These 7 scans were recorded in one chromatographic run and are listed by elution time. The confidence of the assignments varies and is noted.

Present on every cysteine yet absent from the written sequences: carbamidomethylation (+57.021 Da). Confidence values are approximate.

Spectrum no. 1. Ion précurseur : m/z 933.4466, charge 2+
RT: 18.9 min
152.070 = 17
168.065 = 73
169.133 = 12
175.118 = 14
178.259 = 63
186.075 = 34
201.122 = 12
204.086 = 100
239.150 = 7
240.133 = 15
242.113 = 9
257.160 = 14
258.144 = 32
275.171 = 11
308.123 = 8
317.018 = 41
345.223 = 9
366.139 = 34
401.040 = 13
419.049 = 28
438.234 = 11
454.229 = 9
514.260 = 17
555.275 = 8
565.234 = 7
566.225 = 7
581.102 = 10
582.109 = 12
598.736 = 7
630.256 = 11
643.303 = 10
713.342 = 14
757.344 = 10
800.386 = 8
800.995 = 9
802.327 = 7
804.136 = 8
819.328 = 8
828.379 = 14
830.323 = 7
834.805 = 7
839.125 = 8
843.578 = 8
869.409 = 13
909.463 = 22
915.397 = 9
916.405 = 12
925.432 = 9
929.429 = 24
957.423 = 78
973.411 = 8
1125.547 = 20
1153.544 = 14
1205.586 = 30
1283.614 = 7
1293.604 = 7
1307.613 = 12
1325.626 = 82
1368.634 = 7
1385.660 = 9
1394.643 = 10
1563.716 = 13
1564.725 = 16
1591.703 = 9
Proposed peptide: not identified
Precursor neutral mass: 1864.879 Da

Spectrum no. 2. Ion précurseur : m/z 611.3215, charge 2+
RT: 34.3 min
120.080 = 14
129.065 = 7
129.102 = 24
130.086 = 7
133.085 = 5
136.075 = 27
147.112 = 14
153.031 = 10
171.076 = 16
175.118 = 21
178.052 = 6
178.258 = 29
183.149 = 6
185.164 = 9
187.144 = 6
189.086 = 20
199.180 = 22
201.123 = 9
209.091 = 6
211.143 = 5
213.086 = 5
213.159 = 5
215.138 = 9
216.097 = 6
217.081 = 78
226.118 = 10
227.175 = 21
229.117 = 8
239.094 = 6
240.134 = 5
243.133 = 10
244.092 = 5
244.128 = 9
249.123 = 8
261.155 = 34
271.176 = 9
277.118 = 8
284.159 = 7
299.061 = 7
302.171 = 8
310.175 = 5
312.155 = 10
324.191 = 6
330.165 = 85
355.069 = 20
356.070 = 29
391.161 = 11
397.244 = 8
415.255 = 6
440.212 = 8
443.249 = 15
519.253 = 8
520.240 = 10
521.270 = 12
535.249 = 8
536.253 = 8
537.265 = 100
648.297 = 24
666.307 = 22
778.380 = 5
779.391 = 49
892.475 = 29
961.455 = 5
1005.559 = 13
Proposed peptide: TDLLLEP[Oxidation]YNK 65%; alternatively something else 35%
Precursor neutral mass: 1220.628 Da
Assignments:
| m/z | ion |
|---|---|
| 129.102 | y1-H2O |
| 130.086 | y1-NH3 |
| 136.075 | imm(Y) |
| 147.112 | y1 |
| 189.086 | a2 |
| 199.180 | LL-CO internal |
| 201.123 | DL-CO internal |
| 215.138 | LE-CO internal |
| 217.081 | b2 |
| 227.175 | LL internal |
| 229.117 | DL internal |
| 243.133 | LE internal |
| 244.128 | y2-NH3 |
| 249.123 | P[Oxidation]Y-CO internal |
| 261.155 | y2 |
| 277.118 | P[Oxidation]Y internal |
| 302.171 | a3 |
| 312.155 | b3-H2O |
| 330.165 | b3 |
| 391.161 | P[Oxidation]YN internal |
| 415.255 | a4 |
| 443.249 | b4 |
| 519.253 | y4-H2O |
| 520.240 | y4-NH3 |
| 537.265 | y4 |
| 648.297 | y5-H2O |
| 666.307 | y5 |
| 779.391 | y6 |
| 892.475 | y7 |
| 1005.559 | y8 |

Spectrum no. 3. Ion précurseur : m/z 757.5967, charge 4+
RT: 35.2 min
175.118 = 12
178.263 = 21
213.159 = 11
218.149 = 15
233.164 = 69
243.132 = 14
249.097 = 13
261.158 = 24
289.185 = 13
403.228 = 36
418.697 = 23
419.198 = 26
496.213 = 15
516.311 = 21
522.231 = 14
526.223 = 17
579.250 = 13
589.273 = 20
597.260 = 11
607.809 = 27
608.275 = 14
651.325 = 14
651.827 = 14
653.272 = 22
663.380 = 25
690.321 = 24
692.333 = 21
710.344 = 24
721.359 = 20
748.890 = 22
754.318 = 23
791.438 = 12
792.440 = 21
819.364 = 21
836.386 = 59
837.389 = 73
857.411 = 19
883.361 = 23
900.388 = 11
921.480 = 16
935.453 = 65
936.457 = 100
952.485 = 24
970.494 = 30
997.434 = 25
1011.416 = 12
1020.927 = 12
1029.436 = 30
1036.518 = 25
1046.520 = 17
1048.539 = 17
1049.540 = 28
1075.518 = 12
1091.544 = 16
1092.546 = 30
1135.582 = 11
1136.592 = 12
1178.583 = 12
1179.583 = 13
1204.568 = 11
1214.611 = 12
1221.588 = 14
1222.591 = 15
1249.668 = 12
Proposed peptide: FLSN[Deamidated]GHVTIPGQQDKDMFQETMEAM[Oxidation]R 90%
Formula: C128H199N35O44S3
Source protein: Myosin-9 (MYH9, P35579)
Position in protein: 302-327
Taxon: Homo sapiens
Precursor neutral mass: 3026.358 Da
Assignments:
| m/z | ion |
|---|---|
| 175.118 | y1 |
| 233.164 | a2 |
| 261.158 | b2 |
| 522.231 | y4 |
| 526.223 | PGQQD internal |
| 589.273 | y5-CH4SO |
| 653.272 | y5 |
| 690.321 | y6-CH4SO |
| 754.318 | y6 |
| 819.364 | y7-CH4SO |
| 857.411 | b8 |
| 883.361 | y7 |
| 952.485 | b9-H2O |
| 970.494 | b9 |
| 997.434 | y17-CH4SO^2 |
| 1011.416 | y8 |
| 1020.927 | y17-NH3^2 |
| 1029.436 | y17^2 |
| 1049.540 | b10-H2O |

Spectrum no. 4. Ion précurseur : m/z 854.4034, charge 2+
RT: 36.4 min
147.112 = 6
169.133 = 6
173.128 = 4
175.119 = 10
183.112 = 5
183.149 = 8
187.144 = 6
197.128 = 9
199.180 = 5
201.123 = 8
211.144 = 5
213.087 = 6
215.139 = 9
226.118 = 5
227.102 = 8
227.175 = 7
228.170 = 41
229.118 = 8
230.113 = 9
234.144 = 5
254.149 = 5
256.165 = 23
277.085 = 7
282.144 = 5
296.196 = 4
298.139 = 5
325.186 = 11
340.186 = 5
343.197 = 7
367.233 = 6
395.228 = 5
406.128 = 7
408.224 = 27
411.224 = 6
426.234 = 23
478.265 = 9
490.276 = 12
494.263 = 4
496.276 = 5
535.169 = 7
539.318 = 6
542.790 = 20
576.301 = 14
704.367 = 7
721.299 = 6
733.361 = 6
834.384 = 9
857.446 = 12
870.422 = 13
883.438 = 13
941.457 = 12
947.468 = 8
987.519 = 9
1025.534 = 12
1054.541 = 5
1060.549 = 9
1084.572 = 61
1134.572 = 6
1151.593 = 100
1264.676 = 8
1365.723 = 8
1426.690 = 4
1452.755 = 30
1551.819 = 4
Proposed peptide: M[Oxidation]EEEILLLEDQN[Deamidated]SK 50%; alternatively M[Oxidation]EEEILLLEDQ[Deamidated]NSK 40%
The site of the modification is ambiguous.
Source protein: Myosin-10 (MYH10, P35580)
Position in protein: 983-996
Taxon: Homo sapiens
Precursor neutral mass: 1706.792 Da
Assignments (top candidate):
| m/z | ion |
|---|---|
| 147.112 | y1 |
| 213.087 | b2-CH4SO |
| 234.144 | y2 |
| 277.085 | b2 |
| 406.128 | b3 |
| 535.169 | b4 |
| 721.299 | y6 |
| 834.384 | y7 |
| 947.468 | y8 |
| 1060.549 | y9 |

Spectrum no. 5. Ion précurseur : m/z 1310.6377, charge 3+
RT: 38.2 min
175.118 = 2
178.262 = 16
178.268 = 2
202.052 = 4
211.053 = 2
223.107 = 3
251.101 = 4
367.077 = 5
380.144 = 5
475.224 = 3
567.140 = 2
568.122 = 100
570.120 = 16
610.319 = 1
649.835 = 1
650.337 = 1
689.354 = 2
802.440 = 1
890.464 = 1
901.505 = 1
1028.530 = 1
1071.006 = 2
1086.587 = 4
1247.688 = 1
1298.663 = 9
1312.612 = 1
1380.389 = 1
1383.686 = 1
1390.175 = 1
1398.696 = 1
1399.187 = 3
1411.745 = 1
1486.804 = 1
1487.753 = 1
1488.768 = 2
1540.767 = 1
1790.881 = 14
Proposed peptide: VALDFEQEM[Oxidation]ATVASSSSLEKSYELPDGQVITIGNER 90%
Formula: C168H269N43O63S
Source protein: POTE ankyrin domain family member F (POTEF, A5A3E0)
Position in protein: 919-954
Taxon: Homo sapiens
Precursor neutral mass: 3928.891 Da
Peptide ends: one end was not made by the enzyme
Assignments:
| m/z | ion |
|---|---|
| 175.118 | y1 |
| 475.224 | y4 |
| 649.835 | y12^2 |
| 650.337 | y12^2+i |
| 689.354 | y6 |
| 802.440 | y7 |
| 901.505 | y8 |
| 1086.587 | y10 |
| 1298.663 | y12 |
| 1411.745 | y13 |
| 1790.881 | y16 |

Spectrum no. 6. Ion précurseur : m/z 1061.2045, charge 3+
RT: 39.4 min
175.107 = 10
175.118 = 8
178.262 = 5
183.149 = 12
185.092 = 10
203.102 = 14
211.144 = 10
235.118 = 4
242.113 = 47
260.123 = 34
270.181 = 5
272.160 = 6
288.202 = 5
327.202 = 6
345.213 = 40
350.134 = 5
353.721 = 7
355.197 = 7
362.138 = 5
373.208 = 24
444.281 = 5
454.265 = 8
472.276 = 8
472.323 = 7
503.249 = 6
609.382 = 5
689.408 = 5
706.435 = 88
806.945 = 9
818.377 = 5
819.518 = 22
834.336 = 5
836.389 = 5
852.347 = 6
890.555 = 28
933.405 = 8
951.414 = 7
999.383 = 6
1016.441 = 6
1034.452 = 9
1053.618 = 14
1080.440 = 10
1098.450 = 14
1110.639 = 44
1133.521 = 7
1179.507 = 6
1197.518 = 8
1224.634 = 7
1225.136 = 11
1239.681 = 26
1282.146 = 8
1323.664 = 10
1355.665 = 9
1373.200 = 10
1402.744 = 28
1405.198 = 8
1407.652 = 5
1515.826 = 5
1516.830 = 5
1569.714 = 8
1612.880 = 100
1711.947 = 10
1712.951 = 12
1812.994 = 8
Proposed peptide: TTGIVM[Oxidation]DSGD[Dehydrated]GVTHTVPIYEGYALPHAILR 40%; alternatively TTGIVM[Oxidation]DS[Dehydrated]GDGVTHTVPIYEGYALPHAILR 30%; alternatively TTGIVM[Oxidation]DSGDGVT[Dehydrated]HTVPIYEGYALPHAILR 10%; alternatively something else 20%
The site of the modification is ambiguous.
Precursor neutral mass: 3180.592 Da
Assignments (top candidate):
| m/z | ion |
|---|---|
| 175.107 | a2 |
| 175.118 | y1 |
| 183.149 | PI-CO internal |
| 185.092 | b2-H2O |
| 203.102 | b2 |
| 211.144 | PI internal |
| 235.118 | PH internal |
| 242.113 | b3-H2O |
| 260.123 | b3 |
| 270.181 | GIV internal |
| 272.160 | TGI internal |
| 288.202 | y2 |
| 345.213 | a4 |
| 350.134 | YEG internal |
| 353.721 | y6^2 |
| 355.197 | b4-H2O |
| 362.138 | VM[Oxidation]D internal |
| 373.208 | b4 |
| 444.281 | a5 |
| 454.265 | b5-H2O |
| 472.276 | b5 |
| 472.323 | y4 |
| 503.249 | PIYE internal |
| 609.382 | y5 |
| 689.408 | y6-NH3 |
| 706.435 | y6 |
| 806.945 | y14^2 |
| 819.518 | y7 |
| 890.555 | y8 |
| 1053.618 | y9 |
| 1110.639 | y10 |
| 1224.634 | y23^2 |
| 1225.136 | y23^2+i |
| 1239.681 | y11 |
| 1282.146 | y24^2 |
| 1373.200 | y26-CH4SO^2 |
| 1402.744 | y12 |
| 1405.198 | y26^2 |
| 1515.826 | y13 |
| 1516.830 | y13+i |
| 1569.714 | b16 |
| 1612.880 | y14 |
| 1711.947 | y15 |
| 1712.951 | y15+i |
| 1812.994 | y16 |

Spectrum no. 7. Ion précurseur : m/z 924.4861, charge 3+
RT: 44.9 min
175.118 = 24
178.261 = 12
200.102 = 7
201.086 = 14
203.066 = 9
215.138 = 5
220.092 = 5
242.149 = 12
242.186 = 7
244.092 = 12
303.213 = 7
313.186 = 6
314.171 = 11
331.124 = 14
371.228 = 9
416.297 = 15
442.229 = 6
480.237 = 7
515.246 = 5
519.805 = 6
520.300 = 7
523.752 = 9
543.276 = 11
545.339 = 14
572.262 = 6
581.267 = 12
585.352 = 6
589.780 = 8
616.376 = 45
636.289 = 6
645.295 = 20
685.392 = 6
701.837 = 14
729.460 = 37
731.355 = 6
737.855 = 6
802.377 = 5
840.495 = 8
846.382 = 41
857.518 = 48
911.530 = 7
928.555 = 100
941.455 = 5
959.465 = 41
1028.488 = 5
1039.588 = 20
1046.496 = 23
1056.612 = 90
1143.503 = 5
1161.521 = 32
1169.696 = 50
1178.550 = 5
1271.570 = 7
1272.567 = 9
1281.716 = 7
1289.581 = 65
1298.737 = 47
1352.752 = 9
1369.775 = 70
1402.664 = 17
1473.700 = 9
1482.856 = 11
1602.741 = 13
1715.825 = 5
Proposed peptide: no confident match
Precursor neutral mass: 2770.436 Da

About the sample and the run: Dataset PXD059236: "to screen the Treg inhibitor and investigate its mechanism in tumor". The biological source of the sample is Homo sapiens. The study repurposes the cardiac glycoside Lanatoside C (Lac) as an inhibitor of the FOXP3/RUNX1 complex in regulatory T cells. Lac causes proteasomal degradation of RUNX1. To find the E3 ligase responsible, HEK293T cells expressing tagged RUNX1 were treated with MG132 and Lac, and RUNX1 immunoprecipitates (with IgG control) were analysed by IP-MS in three biological replicates. Sample conditions: strain: HEK293T expressing RUNX1-Clu-Myc; genotype: overexpression of RUNX1-Clu-Myc; treatment: MG132 then Lanatoside C; dose: MG132 5 µM; time: MG132 1 h, then Lanatoside C 6 h. Peptides were generated by digestion with trypsin. Measured on Orbitrap Fusion Lumos (HCD).